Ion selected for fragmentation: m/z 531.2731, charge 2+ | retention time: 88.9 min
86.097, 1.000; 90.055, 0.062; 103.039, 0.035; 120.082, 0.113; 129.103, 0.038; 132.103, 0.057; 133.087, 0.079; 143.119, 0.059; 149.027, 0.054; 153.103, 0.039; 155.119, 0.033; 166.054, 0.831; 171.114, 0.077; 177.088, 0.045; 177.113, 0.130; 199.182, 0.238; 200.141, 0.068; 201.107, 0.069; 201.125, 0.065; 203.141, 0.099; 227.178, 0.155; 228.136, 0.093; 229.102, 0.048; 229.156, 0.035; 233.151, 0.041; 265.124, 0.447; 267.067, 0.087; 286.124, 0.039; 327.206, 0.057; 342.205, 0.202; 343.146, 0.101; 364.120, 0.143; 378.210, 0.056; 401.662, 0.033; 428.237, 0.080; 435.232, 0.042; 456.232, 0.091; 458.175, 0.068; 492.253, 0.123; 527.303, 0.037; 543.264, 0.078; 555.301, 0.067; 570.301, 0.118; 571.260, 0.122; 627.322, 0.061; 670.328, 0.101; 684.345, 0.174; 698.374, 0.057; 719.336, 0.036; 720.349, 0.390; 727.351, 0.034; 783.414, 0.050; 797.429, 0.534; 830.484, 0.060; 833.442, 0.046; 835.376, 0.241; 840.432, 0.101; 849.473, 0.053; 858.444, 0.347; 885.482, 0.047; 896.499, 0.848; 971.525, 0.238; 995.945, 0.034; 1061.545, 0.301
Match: LLDPMGGIVM[Oxidation] 0.99
Calculated monoisotopic mass: 1060.5297 Da
Error: +1.8 ppm
Backbone bonds with an ion: 7 of 9
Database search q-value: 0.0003
Protein match: T-complex protein 1 subunit gamma (CCT3, P49368)
Residues: 50-59
Annotation: Imm-L/I 86.10 | int. GI-CO 143.12 | y1 166.05 | int. GI 171.11 | a2 199.18 | int. PM-CO 201.11 | y2-CH4SO 201.13 | b2 227.18 | int. GGI 228.14 | int. PM 229.10 | y2 265.12 | int. PMG 286.12 | int. GGIV 327.21 | b3 342.21 | int. PMGG 343.15 | y3 378.21 | y4 435.23 | int. PMGGI 456.23 | y5 492.25 | int. PMGGIV 555.30 | b5 570.30 | b6 627.32 | b7 684.35 | y7 720.35 | b8 797.43 | y8 835.38 | b9 896.50 | prec 1061.55

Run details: Sample organism: Homo sapiens. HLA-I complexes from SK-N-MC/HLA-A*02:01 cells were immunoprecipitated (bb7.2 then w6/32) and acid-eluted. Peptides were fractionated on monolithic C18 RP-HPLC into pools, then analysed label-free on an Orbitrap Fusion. Conditions of this sample: run type: fraction series; strain: SK-N-MC expressing HLA-A*02:01; material: cells; health: Ewing sarcoma; treatment: untreated; extract: HLA class I peptides (bb7.2 immunoprecipitation); fraction: 5. The workflow contained no protease digestion step. The experiment used Orbitrap Fusion as its mass spectrometer.